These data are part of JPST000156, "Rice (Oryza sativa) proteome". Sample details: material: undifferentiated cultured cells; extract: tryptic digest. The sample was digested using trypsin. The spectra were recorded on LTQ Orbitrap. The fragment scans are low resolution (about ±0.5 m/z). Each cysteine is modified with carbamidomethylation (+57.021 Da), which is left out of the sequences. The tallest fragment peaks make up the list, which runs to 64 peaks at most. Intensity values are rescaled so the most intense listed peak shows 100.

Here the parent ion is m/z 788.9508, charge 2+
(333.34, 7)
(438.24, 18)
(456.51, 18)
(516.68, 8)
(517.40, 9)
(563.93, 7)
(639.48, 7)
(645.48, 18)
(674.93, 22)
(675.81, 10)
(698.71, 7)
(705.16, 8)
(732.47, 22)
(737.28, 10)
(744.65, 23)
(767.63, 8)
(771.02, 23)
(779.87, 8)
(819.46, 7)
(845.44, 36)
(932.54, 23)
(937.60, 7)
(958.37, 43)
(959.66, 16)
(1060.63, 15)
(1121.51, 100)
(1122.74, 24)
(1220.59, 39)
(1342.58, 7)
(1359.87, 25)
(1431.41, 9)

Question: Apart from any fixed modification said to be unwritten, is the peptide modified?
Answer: None to report.

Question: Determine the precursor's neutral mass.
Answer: M = (m/z − 1.00728) × 2 = 1575.887 Da.

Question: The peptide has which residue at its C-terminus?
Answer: K (lysine).

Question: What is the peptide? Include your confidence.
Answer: IDKVYITVQLADAK (99%)

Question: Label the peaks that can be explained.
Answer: 333.34 = y3 | 438.24 = b4-H2O | 456.51 = b4 | 517.40 = y5 | 645.48 = y6 | 674.93 = y12(2+) | 732.47 = b6 | 744.65 = y7 | 779.87 = parent-H2O(2+) | 845.44 = y8 | 932.54 = b8 | 958.37 = y9 | 1060.63 = b9 | 1121.51 = y10 | 1220.59 = y11 | 1342.58 = b12-NH3 | 1359.87 = b12

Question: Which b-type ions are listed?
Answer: b4, b6, b8, b9 and b12.

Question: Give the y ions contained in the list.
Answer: y3, y5, y6, y7, y8, y9, y10, y11 and y12.